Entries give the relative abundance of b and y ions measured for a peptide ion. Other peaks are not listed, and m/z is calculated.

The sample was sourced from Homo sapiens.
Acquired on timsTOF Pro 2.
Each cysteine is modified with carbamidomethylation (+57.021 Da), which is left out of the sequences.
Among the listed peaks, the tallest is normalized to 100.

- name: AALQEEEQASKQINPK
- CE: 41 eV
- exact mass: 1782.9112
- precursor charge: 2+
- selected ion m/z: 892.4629
> 244.166 79 y2;
> 471.293 73 y4;
> 642.309 31 b6;
> 727.446 100 y6;
> 771.352 37 b7;
> 814.478 46 y7;
> 885.515 17 y8;
> 899.411 33 b8;
> 970.448 30 b9;
> 1013.574 90 y9;
> 1185.575 47 b11;
> 1271.659 34 y11;
> 1400.702 49 y12;
> 1426.717 14 b13;
> 1540.760 46 b14
END

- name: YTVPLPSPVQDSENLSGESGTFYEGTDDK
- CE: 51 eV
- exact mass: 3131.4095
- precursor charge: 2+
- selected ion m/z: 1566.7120
> 574.324 29 b5;
> 664.278 52 y6;
> 758.408 64 b7;
> 827.342 100 y7;
> 974.410 41 y8;
> 1082.588 20 b10;
> 1132.479 65 y10
END

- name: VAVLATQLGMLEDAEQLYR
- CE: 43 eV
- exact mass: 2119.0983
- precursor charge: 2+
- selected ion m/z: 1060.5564
> 338.182 24 y2;
> 454.302 20 b5;
> 555.350 8 b6;
> 579.325 44 y4;
> 683.409 80 b7;
> 708.367 23 y5;
> 779.405 18 y6;
> 796.493 39 b8;
> 853.514 32 b9;
> 894.432 58 y7;
> 984.555 54 b10;
> 1023.474 100 y8;
> 1097.639 43 b11;
> 1136.558 21 y9;
> 1267.599 17 y10;
> 1324.620 26 y11;
> 1412.745 9 b14;
> 1437.704 9 y12;
> 1565.763 10 y13;
> 1669.847 9 b16
END

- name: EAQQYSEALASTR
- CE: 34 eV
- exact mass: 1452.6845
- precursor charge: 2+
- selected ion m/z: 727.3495
> 276.167 6 y2;
> 329.146 20 b3;
> 363.199 32 y3;
> 434.236 44 y4;
> 457.204 28 b4;
> 547.320 29 y5;
> 618.357 56 y6;
> 620.267 6 b5;
> 707.299 19 b6;
> 747.400 29 y7;
> 834.432 100 y8;
> 836.342 4 b7;
> 907.379 6 b8;
> 997.495 51 y9;
> 1020.463 7 b9;
> 1091.500 10 b10;
> 1125.553 25 y10;
> 1178.532 4 b11;
> 1253.612 9 y11;
> 1324.649 5 y12
END

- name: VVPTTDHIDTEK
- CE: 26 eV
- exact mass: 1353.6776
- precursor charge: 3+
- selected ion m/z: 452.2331
> 276.155 4 y2;
> 377.203 6 y3;
> 429.204 7 y7 2+;
> 479.727 5 y8 2+;
> 492.230 25 y4;
> 498.292 4 b5;
> 530.251 6 y9 2+;
> 540.272 4 b10 2+;
> 578.778 100 y10 2+;
> 605.314 10 y5;
> 628.312 6 y11 2+;
> 742.373 17 y6;
> 857.400 15 y7;
> 958.448 11 y8;
> 1059.495 15 y9
END

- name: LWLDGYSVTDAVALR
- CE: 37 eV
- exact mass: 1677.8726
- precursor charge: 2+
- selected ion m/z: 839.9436
> 300.171 48 b2;
> 359.240 18 y3;
> 413.255 56 b3;
> 458.309 40 y4;
> 528.282 10 b4;
> 529.346 67 y5;
> 585.303 48 b5;
> 644.373 45 y6;
> 745.420 100 y7;
> 748.366 41 b6;
> 835.398 43 b7;
> 844.489 42 y8;
> 931.521 66 y9;
> 934.467 38 b8;
> 1035.515 29 b9;
> 1094.584 25 y10;
> 1150.542 42 b10;
> 1151.605 35 y11;
> 1266.632 18 y12;
> 1379.717 28 y13;
> 1391.684 9 b13
END

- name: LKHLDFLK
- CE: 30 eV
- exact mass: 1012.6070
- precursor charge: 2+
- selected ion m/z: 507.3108
> 242.186 15 b2;
> 260.197 5 y2;
> 379.245 5 b3;
> 407.265 15 y3;
> 492.329 15 b4;
> 522.292 23 y4;
> 607.356 18 b5;
> 635.376 21 y5;
> 754.425 15 b6;
> 772.435 100 y6;
> 867.509 17 b7;
> 900.530 10 y7
END

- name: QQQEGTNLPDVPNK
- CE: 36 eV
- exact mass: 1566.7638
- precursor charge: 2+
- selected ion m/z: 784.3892
> 257.124 70 b2;
> 261.156 41 y2;
> 358.208 87 y3;
> 385.183 65 b3;
> 457.277 39 y4;
> 514.226 60 b4;
> 571.247 79 b5;
> 669.357 100 y6;
> 672.295 47 b6;
> 782.441 71 y7;
> 786.338 20 b7;
> 896.484 92 y8;
> 899.422 37 b8;
> 1054.553 52 y10;
> 1111.501 39 b10;
> 1183.595 72 y11;
> 1210.570 34 b11;
> 1311.654 21 y12
END

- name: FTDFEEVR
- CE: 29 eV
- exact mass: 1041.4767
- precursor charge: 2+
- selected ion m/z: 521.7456
> 249.123 13 b2;
> 274.187 10 y2;
> 364.150 30 b3;
> 403.230 11 y3;
> 511.219 10 b4;
> 532.273 26 y4;
> 640.261 12 b5;
> 679.341 100 y5;
> 769.304 12 b6;
> 794.368 92 y6;
> 895.416 58 y7
END

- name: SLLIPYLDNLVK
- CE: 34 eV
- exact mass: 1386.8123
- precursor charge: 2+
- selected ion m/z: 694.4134
> 201.123 14 b2;
> 314.207 35 b3;
> 427.292 10 b4;
> 588.335 7 y5;
> 701.419 8 y6;
> 864.483 7 y7;
> 961.535 100 y8;
> 1074.619 10 y9;
> 1187.703 8 y10
END